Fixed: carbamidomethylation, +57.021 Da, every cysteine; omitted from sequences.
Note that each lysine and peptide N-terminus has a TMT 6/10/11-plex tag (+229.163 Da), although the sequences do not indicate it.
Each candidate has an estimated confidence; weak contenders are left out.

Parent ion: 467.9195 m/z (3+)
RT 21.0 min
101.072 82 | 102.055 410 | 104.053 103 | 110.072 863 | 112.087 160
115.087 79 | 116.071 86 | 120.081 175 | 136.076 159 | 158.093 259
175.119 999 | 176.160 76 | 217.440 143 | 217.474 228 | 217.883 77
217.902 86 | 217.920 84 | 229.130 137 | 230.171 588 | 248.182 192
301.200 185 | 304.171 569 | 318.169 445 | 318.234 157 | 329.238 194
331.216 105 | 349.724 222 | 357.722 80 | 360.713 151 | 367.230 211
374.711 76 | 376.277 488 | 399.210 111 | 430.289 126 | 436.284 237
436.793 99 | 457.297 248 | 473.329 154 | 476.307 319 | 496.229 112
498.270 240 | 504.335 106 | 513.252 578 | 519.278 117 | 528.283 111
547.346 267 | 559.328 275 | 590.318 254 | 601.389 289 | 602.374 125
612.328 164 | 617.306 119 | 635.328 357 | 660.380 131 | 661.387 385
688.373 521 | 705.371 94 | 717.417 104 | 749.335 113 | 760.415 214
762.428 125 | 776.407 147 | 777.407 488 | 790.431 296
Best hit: VFANEVNSHR - secure
Modified residues: only the fixed ones
Share of listed intensity explained: 39%
Bond coverage: 8 of 9
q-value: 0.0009
Matched peaks: y1 = 175.119, imm H = 110.072, intact tag = 230.171, y4 = 513.252, imm E = 102.055, b4 = 661.387, b2 = 476.307, b5 = 790.431, b3 = 547.346, y1-NH3 = 158.093, b1 = 329.238, imm F = 120.081, y5 = 612.328, imm R-NH3 = 112.087, y4-NH3 = 496.229, y3 = 399.210

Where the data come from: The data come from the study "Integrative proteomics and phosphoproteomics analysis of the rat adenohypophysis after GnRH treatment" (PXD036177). Organism(s): Rattus norvegicus. Recorded for this sample: material: adenohypophysis; multiplexed conditions: negative control and GnRH (gonadorelin) treated. The protein sample was treated with trypsin for digestion. MS instrument: Q Exactive HF | fragmentation: HCD.